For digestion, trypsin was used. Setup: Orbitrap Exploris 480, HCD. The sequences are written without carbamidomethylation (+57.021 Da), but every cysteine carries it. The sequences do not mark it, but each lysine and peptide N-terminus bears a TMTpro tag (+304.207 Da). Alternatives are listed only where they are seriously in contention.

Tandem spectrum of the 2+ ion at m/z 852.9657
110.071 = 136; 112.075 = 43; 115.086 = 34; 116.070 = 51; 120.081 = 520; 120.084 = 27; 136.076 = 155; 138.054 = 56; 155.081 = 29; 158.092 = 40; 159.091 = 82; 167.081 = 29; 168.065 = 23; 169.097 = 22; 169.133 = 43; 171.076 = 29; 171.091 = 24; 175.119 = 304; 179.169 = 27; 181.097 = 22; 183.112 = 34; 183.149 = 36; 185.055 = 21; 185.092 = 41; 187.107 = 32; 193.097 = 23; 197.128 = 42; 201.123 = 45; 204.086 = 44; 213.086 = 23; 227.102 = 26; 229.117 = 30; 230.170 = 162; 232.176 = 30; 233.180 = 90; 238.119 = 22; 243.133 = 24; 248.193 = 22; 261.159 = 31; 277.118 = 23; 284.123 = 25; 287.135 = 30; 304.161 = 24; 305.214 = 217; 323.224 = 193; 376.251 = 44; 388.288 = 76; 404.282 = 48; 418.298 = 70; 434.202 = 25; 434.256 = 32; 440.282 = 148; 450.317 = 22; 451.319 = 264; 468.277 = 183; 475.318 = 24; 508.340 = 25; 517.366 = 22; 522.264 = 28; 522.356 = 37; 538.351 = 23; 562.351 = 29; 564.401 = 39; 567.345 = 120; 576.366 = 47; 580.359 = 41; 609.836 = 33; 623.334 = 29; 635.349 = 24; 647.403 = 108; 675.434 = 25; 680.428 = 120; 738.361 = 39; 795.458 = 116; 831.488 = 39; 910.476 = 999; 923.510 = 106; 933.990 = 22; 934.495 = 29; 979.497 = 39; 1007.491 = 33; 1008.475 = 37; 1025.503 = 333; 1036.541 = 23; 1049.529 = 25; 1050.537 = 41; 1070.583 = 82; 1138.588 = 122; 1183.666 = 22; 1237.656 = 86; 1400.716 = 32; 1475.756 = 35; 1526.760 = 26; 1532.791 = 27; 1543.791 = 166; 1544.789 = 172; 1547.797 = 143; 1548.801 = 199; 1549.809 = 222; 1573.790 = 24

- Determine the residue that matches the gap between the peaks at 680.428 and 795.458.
  The gap is 115.030, which matches asparagine (N) with deamidation, residue mass 115.027.

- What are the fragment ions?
  120.08,Imm-F
136.08,Imm-Y
158.09,y1-NH3
175.12,y1
201.12,int. LN[+0.9840]-CO
229.12,int. LN[+0.9840]
261.16,int. FL
277.12,int. FE
287.14,y2-NH3
304.16,y2
305.21,cleaved tag
434.20,y3-NH3
440.28,a1
468.28,b1
522.26,y4
567.35,b2
635.35,y5
680.43,b3
795.46,b4
910.48,y8
923.51,b6
1007.49,y9-H2O
1008.48,y9-NH3
1025.50,y9
1070.58,b7
1138.59,y10
1183.67,b8
1237.66,y11

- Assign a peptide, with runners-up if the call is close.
  YVLN[+0.9840]GAFLAFER
Confidence in the match: firm, 99%